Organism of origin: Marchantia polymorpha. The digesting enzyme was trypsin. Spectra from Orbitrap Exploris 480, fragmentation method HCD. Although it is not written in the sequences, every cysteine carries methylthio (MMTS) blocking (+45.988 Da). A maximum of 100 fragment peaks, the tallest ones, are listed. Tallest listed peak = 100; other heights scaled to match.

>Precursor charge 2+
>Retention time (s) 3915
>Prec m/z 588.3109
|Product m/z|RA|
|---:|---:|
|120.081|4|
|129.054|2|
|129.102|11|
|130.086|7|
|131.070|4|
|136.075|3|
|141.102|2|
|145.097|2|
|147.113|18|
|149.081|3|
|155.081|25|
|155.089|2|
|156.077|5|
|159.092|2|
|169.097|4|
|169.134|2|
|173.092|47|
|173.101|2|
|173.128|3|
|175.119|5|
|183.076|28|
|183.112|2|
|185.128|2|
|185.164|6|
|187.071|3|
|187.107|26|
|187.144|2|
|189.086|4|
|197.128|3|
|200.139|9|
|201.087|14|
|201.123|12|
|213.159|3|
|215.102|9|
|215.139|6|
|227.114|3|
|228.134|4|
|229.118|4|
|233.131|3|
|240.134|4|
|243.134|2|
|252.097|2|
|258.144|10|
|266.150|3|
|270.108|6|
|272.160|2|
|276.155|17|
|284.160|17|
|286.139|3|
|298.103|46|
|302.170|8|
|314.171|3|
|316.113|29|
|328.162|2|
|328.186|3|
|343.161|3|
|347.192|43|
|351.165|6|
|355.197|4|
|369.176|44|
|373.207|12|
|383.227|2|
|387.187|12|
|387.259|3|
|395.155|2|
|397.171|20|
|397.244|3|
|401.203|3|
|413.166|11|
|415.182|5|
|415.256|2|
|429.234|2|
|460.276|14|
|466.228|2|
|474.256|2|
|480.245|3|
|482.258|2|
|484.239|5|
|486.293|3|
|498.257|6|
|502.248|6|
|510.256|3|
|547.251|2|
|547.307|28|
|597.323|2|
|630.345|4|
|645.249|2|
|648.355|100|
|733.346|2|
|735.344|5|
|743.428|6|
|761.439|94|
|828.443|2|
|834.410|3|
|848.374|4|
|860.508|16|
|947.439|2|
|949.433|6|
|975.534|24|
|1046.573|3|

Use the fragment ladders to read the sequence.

A neutral mass of 1174.607 Da follows from the precursor at m/z 588.3109 with charge 2+.

y series, C-terminal residue first, counted from water plus a proton (19.018):
y1 147.113: +128.095 = K
y2 276.155: +129.042 = E
y3 347.192: +71.037 = A
y4 460.276: +113.084 = L/I
y5 547.307: +87.031 = S
y6 648.355: +101.048 = T
y7 761.439: +113.084 = L/I
y8 860.508: +99.069 = V
y9 975.534: +115.026 = D
y10 1046.573: +71.039 = A
Remainder from the last y ion to MH+: 129.04 = E

b series from the N-terminal end, starting value H+ (1.007):
b2 201.087: +200.080 = maybe A + E; order not shown
b3 316.113: +115.026 = D
b4 415.182: +99.069 = V

The spectrum matches EADVITSIAEK, whose calculated mass is 1174.608 Da. The masses do not tell L from I, so that choice is not read from the ladders.

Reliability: secure
Peaks accounted for: 648.355 is y6+, 761.439 is y7+, 173.092 is a2+, 298.103 is b3-H2O+, 347.192 is y3+, 316.113 is b3+, 183.076 is b2-H2O+, 547.307 is y5+, 187.107 is internal-DV-CO, 975.534 is y9+, 397.171 is b4-H2O+, 147.113 is y1+, 276.155 is y2+, 284.160 is internal-ITS-H2O, 860.508 is y8+, 201.087 is b2+, 460.276 is y4+, 373.207 is internal-TSIA, 387.187 is a4+, 201.123 is internal-SI, 129.102 is y1-H2O+, 258.144 is y2-H2O+, 215.102 is internal-DV, 302.170 is internal-ITS, 130.086 is y1-NH3+, 215.139 is internal-IT, 743.428 is y7-H2O+, 185.164 is internal-VI-CO, 415.182 is b4+, 630.345 is y6-H2O+, 189.086 is internal-TS, 197.128 is internal-IT-H2O, 1046.573 is y10+, 401.203 is internal-SIAE, 314.171 is internal-IAE, 286.139 is internal-ADV, 173.128 is internal-SI-CO, 213.159 is internal-VI, 510.256 is b5-H2O+, 328.186 is internal-DVI, 187.071 is internal-AD, 272.160 is internal-SIA, 429.234 is internal-DVIT, 187.144 is internal-IT-CO, 183.112 is internal-SI-H2O, 185.128 is internal-IA, 415.256 is internal-ITSI